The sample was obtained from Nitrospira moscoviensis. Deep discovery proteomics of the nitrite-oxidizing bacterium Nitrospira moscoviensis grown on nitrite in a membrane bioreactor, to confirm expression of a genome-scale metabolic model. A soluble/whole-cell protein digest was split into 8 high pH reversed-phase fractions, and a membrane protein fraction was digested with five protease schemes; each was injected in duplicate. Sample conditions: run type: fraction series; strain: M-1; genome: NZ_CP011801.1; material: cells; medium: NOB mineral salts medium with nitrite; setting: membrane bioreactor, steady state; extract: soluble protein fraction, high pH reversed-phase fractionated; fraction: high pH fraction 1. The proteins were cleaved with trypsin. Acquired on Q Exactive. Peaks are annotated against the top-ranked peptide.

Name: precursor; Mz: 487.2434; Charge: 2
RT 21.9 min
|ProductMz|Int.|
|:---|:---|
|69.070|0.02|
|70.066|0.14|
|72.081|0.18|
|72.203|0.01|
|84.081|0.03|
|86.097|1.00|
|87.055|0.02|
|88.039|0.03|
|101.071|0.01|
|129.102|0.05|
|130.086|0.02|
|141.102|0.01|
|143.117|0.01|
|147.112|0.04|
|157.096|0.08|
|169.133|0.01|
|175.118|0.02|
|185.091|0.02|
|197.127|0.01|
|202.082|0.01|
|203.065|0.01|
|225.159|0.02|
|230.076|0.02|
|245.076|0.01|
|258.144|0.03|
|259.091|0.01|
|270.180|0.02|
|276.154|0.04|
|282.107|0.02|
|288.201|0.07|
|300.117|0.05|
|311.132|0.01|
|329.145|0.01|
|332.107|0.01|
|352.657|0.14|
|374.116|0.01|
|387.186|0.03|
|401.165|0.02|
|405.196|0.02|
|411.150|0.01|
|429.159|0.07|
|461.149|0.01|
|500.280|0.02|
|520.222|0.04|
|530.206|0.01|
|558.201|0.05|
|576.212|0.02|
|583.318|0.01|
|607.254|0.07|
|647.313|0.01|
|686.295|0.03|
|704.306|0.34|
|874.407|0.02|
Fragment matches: 70.07 immonium P, 72.08 immonium V, 84.08 immonium K-NH3, 86.10 immonium L/I, 88.04 immonium D, 129.10 a2, 130.09 y1-NH3, 147.11 y1, 157.10 b2, 185.09 int. PS, 203.07 int. SD, 245.08 int. DE, 258.14 y2-H2O, 259.09 int. EE, 270.18 b3, 276.15 y2, 282.11 int. PSD-H2O, 300.12 int. PSD, 332.11 int. SDE, 352.66 y6²⁺, 374.12 int. DEE, 387.19 y3-H2O, 405.20 y3, 429.16 int. PSDE, 461.15 int. SDEE, 520.22 y4, 558.20 int. PSDEE, 607.25 y5, 686.30 y6-H2O, 704.31 y6, 874.41 y8
Peptide: VGIPSDEEK
Match confidence: 99%
PTMs: none | Theoretical neutral mass: 972.4764 Da | Precursor error: -4.3 ppm | Explained intensity: 87% | Backbone bonds with an ion: 8 of 8 | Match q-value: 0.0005 | Protein match: Novel STAND NTPase 5 domain-containing protein (NITMOv2_0746, A0A0K2G995) | Position in protein: 783-791 | Species: Nitrospira moscoviensis | Precursor neutral mass: 972.472 Da | Residues the ladder does not order: none